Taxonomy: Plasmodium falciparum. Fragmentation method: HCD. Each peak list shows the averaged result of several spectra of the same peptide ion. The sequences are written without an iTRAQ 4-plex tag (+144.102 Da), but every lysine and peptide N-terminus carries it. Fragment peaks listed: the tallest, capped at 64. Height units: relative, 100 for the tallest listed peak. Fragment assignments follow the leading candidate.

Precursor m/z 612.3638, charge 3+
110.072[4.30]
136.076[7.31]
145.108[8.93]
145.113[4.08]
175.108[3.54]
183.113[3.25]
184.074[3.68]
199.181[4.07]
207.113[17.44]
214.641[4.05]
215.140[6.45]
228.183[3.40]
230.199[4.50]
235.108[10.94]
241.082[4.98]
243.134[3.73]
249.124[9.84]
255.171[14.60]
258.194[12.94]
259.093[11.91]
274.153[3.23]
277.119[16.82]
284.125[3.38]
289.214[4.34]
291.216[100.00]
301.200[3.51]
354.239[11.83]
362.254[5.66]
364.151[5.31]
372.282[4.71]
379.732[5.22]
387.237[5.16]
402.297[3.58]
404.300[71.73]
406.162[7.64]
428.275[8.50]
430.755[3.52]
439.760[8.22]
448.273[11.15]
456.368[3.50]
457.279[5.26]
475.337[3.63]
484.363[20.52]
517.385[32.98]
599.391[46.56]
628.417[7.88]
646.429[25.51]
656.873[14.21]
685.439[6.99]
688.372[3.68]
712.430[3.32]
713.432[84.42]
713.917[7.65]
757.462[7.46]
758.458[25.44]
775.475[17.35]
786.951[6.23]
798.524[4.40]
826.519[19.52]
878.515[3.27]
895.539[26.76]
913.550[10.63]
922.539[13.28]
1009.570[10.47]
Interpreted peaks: 291.216 is y1 +K, 404.300 is y2 +I, 517.385 is y3 +L, 646.429 is y4 +E, 775.475 is y5 +E, 922.539 is y6 +F, 1009.570 is y7 +S, 258.194 is b1 +I, 484.363 is b3 +IL, 599.391 is b4 +D, 713.432 is b5 +N, 826.519 is b6 +I, 913.550 is b7 +S, 628.417 is y4-H2O, 757.462 is y5-H2O, 895.539 is b7-H2O, 230.199 is a1, 456.368 is a3, 685.439 is a5, 798.524 is a6, 207.113 is SF-CO internal, 215.140 is EL-CO internal, 235.108 is SF internal, 241.082 is EE-H2O internal, 243.134 is EL internal, 249.124 is FE-CO internal, 259.093 is EE internal, 277.119 is FE internal, 364.151 is SFE internal, 406.162 is FEE internal, 145.108 is intact tag
Putative peptide: IILDNISFEELIK [99%]
PTMs: only the fixed ones; Explained intensity: 75%; Residues whose order the peaks leave open: none